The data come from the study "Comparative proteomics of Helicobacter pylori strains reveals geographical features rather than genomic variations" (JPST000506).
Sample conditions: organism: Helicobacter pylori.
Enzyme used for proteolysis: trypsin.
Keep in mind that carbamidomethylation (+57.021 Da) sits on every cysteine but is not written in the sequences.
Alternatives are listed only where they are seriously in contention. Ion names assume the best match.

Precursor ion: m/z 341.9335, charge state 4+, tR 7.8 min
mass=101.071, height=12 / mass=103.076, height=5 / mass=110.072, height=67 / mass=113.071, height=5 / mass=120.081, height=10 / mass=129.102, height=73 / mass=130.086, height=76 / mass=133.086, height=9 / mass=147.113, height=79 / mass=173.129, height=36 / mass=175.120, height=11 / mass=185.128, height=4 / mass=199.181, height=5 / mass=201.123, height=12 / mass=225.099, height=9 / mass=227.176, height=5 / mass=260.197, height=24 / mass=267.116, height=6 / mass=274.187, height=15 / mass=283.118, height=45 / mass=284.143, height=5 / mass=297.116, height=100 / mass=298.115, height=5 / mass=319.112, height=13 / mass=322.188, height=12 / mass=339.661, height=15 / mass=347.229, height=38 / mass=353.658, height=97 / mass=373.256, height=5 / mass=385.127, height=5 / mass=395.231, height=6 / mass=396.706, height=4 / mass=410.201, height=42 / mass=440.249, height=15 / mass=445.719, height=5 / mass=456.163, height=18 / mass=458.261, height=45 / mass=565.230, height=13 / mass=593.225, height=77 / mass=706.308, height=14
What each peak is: Imm-Q 101.071; Imm-H 110.072; y1-H2O 129.102; y1-NH3 130.086; y1 147.113; internal-SL-CO 173.129; internal-LA 185.128; internal-LL-CO 199.181; internal-SL 201.123; b2 225.099; internal-LL 227.176; y2 260.197; b5^2 297.116; internal-AHL 322.188; y3 347.229; b6^2 353.658; b3 385.127; b7^2 410.201; b8^2 445.719; b4 456.163; y4-NH3 458.261; a5 565.230; b5 593.225; b6 706.308
Best candidate: HSCAHLLAQSLK (very strong)
Modified residues: only the fixed ones
Chemical formula: C58H97N19O17S
Mass error: +1.3 ppm
Matched intensity: 84%
Bonds covered: 10 of 11
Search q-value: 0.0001
Order taken from the database: H1-S2